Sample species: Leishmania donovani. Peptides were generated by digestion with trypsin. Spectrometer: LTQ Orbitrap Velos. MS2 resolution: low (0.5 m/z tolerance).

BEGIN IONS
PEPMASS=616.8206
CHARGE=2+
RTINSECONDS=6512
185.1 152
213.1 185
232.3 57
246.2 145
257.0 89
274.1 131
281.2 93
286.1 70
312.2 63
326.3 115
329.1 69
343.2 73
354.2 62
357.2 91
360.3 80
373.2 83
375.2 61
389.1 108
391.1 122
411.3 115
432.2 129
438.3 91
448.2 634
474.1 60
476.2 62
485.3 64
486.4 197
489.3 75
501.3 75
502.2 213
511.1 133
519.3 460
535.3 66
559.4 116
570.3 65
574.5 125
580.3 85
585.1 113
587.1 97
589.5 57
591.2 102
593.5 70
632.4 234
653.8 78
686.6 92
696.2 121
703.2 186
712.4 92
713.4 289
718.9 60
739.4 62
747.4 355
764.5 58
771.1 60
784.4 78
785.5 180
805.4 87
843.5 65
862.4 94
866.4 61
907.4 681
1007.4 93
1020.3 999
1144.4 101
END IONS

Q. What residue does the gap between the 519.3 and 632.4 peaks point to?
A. The spacing of 113.1 matches leucine or isoleucine (L/I), whose residue mass is 113.1.

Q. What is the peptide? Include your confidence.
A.
* LVLC(cam)DLAGSER [99%]

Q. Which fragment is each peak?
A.
m/z 185.1: a2
m/z 213.1: b2
m/z 286.1: y2-H2O
m/z 326.3: b3
m/z 373.2: y3-H2O
m/z 391.1: y3
m/z 448.2: y4
m/z 486.4: b4
m/z 501.3: y5-H2O
m/z 519.3: y5
m/z 632.4: y6
m/z 747.4: y7
m/z 785.5: b7
m/z 907.4: y8
m/z 1020.3: y9

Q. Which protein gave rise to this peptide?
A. Kinesin-like protein (LdCL_300008600, A0A3Q8IBS7), residues 257 to 267; it is shared, with other genes numbering 2.

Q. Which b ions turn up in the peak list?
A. b2, b3, b4 and b7.